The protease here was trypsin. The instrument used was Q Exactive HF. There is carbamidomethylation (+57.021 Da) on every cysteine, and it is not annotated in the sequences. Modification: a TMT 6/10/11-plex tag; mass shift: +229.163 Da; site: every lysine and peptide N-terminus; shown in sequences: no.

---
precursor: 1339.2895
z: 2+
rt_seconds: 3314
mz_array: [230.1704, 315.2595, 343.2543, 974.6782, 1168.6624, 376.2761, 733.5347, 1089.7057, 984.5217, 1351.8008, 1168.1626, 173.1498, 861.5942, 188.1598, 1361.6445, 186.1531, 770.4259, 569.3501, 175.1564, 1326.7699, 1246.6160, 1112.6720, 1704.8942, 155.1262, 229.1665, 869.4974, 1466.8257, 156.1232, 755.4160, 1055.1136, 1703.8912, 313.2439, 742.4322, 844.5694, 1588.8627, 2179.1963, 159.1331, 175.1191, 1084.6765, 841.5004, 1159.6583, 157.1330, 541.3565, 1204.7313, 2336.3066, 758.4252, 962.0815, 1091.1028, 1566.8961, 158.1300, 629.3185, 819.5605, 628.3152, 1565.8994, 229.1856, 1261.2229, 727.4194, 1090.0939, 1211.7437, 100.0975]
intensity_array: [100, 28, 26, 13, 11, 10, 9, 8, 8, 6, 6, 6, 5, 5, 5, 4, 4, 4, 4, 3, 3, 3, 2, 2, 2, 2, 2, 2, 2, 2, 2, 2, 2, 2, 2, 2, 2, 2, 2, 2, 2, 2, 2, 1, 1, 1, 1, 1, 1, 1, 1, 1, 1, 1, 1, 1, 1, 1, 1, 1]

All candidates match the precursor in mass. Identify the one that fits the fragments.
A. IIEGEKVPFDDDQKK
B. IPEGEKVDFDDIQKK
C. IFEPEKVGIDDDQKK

Candidate B, IPEGEKVDFDDIQKK.

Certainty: 99%
Peaks accounted for: tag ion 230.17 | a1 315.26 | b1 343.25 | y4 974.68 | y14(2+) M+1 1168.66 | y1 376.28 | y2 733.53 | y5 1089.71 | y7 1351.80 | y14(2+) 1168.16 | y3 861.59 | int. PEGEK 770.43 | b3 569.35 | b8 1326.77 | b6 1112.67 | b11 M+1 1704.89 | int. PEGEKV 869.50 | y8 1466.83 | b5 755.42 | y12(2+) 1055.11 | b11 1703.89 | y3-NH3 844.57 | b10 1588.86 | a6 1084.68 | y14-NH3(2+) 1159.66 | a3 541.36 | y6 1204.73 | y10(2+) 962.08 | y9 M+1 1566.90 | y9 1565.90 | a5 727.42 | b7 1211.74